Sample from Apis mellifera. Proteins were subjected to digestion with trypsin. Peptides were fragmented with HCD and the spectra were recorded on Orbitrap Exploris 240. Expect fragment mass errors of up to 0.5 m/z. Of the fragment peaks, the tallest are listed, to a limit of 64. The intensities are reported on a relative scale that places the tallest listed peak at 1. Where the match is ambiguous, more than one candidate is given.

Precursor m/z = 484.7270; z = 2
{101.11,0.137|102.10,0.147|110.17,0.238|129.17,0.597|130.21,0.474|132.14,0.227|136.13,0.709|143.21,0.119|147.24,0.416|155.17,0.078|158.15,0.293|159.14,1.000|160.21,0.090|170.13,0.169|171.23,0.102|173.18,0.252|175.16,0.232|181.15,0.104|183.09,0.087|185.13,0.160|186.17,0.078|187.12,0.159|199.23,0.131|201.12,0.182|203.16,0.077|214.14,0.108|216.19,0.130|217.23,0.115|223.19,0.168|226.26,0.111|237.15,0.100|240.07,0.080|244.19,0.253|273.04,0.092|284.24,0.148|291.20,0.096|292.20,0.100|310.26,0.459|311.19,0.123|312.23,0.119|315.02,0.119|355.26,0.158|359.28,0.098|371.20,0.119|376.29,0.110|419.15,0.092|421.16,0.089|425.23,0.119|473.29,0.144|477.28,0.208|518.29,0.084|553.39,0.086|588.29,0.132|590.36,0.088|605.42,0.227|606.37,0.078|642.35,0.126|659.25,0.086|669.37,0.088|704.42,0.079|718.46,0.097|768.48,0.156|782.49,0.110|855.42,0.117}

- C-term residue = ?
  K, lysine.

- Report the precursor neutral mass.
  The calculation (m/z − 1.00728) × 2 returns 967.439 Da.

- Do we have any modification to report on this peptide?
  The answer is no.

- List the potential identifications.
  WNDKDYK 0.98

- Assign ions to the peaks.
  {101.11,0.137 [none]|102.10,0.147 [none]|110.17,0.238 [none]|129.17,0.597 [y1-H2O]|130.21,0.474 [none]|132.14,0.227 [none]|136.13,0.709 [immonium Y]|143.21,0.119 [none]|147.24,0.416 [y1]|155.17,0.078 [none]|158.15,0.293 [none]|159.14,1.000 [none]|160.21,0.090 [none]|170.13,0.169 [none]|171.23,0.102 [none]|173.18,0.252 [none]|175.16,0.232 [none]|181.15,0.104 [none]|183.09,0.087 [none]|185.13,0.160 [none]|186.17,0.078 [none]|187.12,0.159 [none]|199.23,0.131 [none]|201.12,0.182 [none]|203.16,0.077 [none]|214.14,0.108 [none]|216.19,0.130 [none]|217.23,0.115 [none]|223.19,0.168 [none]|226.26,0.111 [none]|237.15,0.100 [none]|240.07,0.080 [none]|244.19,0.253 [none]|273.04,0.092 [a2]|284.24,0.148 [b2-NH3]|291.20,0.096 [none]|292.20,0.100 [y2-H2O]|310.26,0.459 [y2]|311.19,0.123 [none]|312.23,0.119 [none]|315.02,0.119 [none]|355.26,0.158 [none]|359.28,0.098 [none]|371.20,0.119 [none]|376.29,0.110 [none]|419.15,0.092 [none]|421.16,0.089 [none]|425.23,0.119 [y3]|473.29,0.144 [none]|477.28,0.208 [none]|518.29,0.084 [none]|553.39,0.086 [y4]|588.29,0.132 [none]|590.36,0.088 [none]|605.42,0.227 [none]|606.37,0.078 [none]|642.35,0.126 [b5-NH3]|659.25,0.086 [b5]|669.37,0.088 [none]|704.42,0.079 [none]|718.46,0.097 [none]|768.48,0.156 [none]|782.49,0.110 [y6]|855.42,0.117 [none]}

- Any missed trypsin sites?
  Cleavage did not occur after K4; the total is 1.

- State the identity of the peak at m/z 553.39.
  m/z 553.39, ion y4, the last 4 residues (KDYK), charge 1+.

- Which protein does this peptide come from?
  Small ribosomal subunit protein uS12 (552272, A0A7M7TG08), residues 22 to 28.

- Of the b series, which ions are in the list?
  b5.